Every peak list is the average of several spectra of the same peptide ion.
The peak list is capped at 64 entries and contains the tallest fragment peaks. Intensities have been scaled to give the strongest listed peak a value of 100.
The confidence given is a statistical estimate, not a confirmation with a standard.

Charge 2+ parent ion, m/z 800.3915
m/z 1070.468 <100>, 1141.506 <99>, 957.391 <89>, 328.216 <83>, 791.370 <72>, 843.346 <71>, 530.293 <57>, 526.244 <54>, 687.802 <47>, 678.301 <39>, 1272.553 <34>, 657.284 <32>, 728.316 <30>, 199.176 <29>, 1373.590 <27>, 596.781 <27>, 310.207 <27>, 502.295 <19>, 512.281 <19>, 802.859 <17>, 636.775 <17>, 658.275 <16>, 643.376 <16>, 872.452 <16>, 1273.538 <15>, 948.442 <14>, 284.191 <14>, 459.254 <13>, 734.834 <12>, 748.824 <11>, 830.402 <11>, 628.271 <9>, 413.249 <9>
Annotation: 526.244: y4; 657.284: y5; 728.316: y6; 843.346: y7; 957.391: y8; 1070.468: y9; 1141.506: y10; 1272.553: y11; 636.775: y11^2; 1373.590: y12; 328.216: b3; 459.254: b4; 530.293: b5; 643.376: b6; 872.452: b8; 734.834: y13-H2O^2; 310.207: b3-H2O; 512.281: b5-H2O; 199.176: a2; 502.295: a5; 791.370: parent-H2O^2; 1273.538: y11+i
Best match: LLTMALNDAMTYDK
Assignment confidence: 0.99
Molecular formula: C69H114N16O23S2
Intensity explained: 81%
Residues the ladder does not order: T11-K14

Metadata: This sample is of Zea mays origin. Peptide fragmentation: CID.